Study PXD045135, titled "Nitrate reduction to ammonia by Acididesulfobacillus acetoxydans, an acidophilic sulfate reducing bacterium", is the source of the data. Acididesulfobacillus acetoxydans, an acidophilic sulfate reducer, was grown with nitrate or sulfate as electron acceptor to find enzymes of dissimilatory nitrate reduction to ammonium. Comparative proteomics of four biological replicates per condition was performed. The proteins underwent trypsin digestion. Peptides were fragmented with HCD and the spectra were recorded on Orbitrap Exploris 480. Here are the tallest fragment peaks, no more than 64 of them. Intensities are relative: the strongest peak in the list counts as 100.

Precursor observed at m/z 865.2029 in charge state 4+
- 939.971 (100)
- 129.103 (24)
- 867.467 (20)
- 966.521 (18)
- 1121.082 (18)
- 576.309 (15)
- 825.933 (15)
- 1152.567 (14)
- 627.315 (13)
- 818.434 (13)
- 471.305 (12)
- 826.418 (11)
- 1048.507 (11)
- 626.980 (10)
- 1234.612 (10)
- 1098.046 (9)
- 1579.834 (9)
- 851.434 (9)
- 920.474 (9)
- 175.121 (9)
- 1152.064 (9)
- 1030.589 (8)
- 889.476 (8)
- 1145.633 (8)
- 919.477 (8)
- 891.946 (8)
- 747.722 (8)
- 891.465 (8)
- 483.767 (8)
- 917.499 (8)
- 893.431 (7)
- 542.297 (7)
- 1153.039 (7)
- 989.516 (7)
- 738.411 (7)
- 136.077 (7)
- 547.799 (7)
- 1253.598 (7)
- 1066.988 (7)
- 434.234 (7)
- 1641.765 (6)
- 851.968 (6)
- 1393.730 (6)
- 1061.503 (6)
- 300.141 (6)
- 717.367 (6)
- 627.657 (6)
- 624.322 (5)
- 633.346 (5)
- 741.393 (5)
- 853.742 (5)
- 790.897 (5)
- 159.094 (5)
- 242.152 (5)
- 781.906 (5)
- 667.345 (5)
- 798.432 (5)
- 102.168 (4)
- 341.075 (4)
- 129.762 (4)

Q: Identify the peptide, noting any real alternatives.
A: KAGPSTPVEVQGLSEVPMAGETFDIVSDEKLAR
Posterior probability: 0.99

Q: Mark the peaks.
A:
- 175.121: y(1)
- 434.234: b(9) 2+
- 483.767: b(10) 2+
- 542.297: b(6)
- 547.799: b(11) 2+
- 576.309: b(12) 2+
- 626.980: y(17) 3+
- 627.315: y(17) 3+ isotope
- 738.411: b(8)
- 781.906: b(16)-NH3 2+
- 818.434: y(7)
- 825.933: y(15) 2+
- 867.467: b(9)
- 917.499: y(8)
- 939.971: b(19) 2+
- 966.521: b(10)
- 989.516: y(18) 2+
- 1030.589: y(9)
- 1145.633: y(10)
- 1393.730: y(12)
- 1579.834: b(16)

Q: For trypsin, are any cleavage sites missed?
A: The sequence shows 2: after K1 and K30.

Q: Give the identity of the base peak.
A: Assignment for m/z 939.971: b(19) 2+, i.e. the first 19 residues (KAGPSTPVEVQGLSEVPMA), charge 2+.

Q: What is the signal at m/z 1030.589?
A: The annotation at m/z 1030.589 is y(9), which stands for the last 9 residues (IVSDEKLAR), charge 1+.

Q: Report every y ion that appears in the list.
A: y1, y7, y8, y9, y10, y12, y15, y17 and y18.